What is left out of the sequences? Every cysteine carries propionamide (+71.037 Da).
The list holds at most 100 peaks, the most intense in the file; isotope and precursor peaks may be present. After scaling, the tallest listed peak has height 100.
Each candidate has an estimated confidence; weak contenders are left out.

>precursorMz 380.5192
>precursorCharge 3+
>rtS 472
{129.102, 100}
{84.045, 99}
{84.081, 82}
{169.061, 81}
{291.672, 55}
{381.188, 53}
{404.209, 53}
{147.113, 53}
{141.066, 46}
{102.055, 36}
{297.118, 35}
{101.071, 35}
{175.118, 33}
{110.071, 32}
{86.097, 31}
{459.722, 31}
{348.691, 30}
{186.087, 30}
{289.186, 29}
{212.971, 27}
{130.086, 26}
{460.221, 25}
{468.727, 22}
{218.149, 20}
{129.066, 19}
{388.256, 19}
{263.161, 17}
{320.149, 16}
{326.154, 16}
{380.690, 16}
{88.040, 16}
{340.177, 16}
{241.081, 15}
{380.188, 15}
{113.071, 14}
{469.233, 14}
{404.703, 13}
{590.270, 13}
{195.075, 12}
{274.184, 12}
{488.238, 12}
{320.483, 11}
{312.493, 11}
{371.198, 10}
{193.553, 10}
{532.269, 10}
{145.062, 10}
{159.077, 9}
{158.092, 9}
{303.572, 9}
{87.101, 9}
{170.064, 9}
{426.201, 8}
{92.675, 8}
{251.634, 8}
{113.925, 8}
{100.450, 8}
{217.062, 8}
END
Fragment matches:
147.11: y1
218.15: y2
289.19: y3
388.26: y4
263.16: y5^2+
291.67: y6^2+
348.69: y7^2+
129.10: y1-H2O
130.09: y1-NH3
340.18: y7-NH3^2+
404.21: y8-H2O^2+
404.70: y8-NH3^2+
468.73: y9-NH3^2+
169.06: b2-H2O
297.12: b3-H2O
102.06: a1
159.08: a2
158.09: int(GQ-CO)
186.09: int(GQ)
84.05: immonium E-H2O
84.08: immonium K-NH3
101.07: immonium Q
110.07: immonium H
170.06: b2-H2O 13C
469.23: y9-NH3^2+ 13C
Peptide call: EGQENGHVAAK
Confidence: 0.99
PTMs: none
Formula: C46H74N16O18
Precursor error: -0.8 ppm
Matched intensity: 63%
Cleavages seen: 7 of 10
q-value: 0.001
Species: Bos taurus
Residues the ladder does not order: E1-E4

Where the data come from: The specimen is from Bos taurus. Experimental condition: strain: German Holstein; material: kidney cortex and medulla; medium: total mixed ration, 15% crude protein. Digestion of the proteins employed trypsin. The data come from Q Exactive HF.